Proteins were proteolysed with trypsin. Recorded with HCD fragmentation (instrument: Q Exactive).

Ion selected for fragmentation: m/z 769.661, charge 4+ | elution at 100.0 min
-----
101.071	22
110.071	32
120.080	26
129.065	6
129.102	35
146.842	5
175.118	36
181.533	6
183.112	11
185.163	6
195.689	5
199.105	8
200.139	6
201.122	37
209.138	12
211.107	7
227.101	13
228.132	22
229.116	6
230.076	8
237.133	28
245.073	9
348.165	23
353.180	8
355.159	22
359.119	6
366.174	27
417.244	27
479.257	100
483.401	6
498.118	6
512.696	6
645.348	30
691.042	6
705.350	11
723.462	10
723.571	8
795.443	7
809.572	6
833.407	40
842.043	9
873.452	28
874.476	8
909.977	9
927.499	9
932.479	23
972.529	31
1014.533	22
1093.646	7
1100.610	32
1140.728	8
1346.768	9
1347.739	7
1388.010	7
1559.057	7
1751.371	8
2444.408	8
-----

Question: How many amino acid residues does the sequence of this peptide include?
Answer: Residue count: 26.

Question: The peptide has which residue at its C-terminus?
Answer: The residue is arginine (R).

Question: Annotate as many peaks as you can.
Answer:
479.257  b4
833.407  b7
201.122  internal-VE-CO
175.118  y1
1100.610  y9
110.071  imm H
972.529  y8
645.348  y5
237.133  b2
873.452  y7
366.174  b3
417.244  y3
120.080  imm F
348.165  b3-H2O
932.479  b8
355.159  internal-PEQ
101.071  imm Q
228.132  internal-QV
227.101  internal-PE
209.138  a2
705.350  b6
245.073  internal-DE
1346.768  y11
199.105  internal-PE-CO
230.076  internal-ND
353.180  b6^2
211.107  internal-VE-H2O
200.139  internal-QV-CO
229.116  internal-VE
359.119  internal-NDE

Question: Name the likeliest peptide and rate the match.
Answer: HVEIPEQVVQVNDEIFVKVIDIDLER (prob. 99%)

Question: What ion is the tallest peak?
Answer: The peak at m/z 479.257 is b4: the first 4 residues (HVEI), charge 1+.

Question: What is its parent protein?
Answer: Small ribosomal subunit protein bS1 (rpsA, Q9S2K5), residues 333 to 358.